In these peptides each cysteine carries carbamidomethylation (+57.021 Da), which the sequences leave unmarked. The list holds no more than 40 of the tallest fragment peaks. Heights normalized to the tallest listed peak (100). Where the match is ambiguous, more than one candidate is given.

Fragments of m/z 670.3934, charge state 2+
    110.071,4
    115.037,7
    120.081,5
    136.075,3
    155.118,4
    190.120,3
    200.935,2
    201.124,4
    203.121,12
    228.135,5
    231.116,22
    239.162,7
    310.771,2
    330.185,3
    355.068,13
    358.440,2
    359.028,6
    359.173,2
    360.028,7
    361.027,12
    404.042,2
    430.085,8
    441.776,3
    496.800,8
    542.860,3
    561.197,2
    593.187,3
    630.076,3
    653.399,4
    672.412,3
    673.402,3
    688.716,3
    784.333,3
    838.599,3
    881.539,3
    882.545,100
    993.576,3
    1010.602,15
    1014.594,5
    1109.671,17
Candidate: VMVQPINLIFR(+10.01) (confidence 75%)
Measured neutral mass: 1338.772 Da
Annotation:
  120.081 imm. F
  203.121 a2
  228.135 internal VQ
  231.116 b2
  330.185 b3
  359.173 internal MVQ
  441.776 y7^2
  672.412 y5
  882.545 y7
  993.576 y8-NH3
  1010.602 y8
  1109.671 y9

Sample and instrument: The sample was taken from Homo sapiens. Recorded for this sample: strain: Jurkat T cells with heavy-labelled Raji B cells; material: PD-1-OST affinity-purified complexes from cell lysate; extract: Strep-Tactin affinity purification. The proteins were cleaved with trypsin. What were the spectra measured on? Orbitrap Fusion Lumos. Peaks come from MaxQuant's processed lists, in which most multiply charged fragments are given as 1+.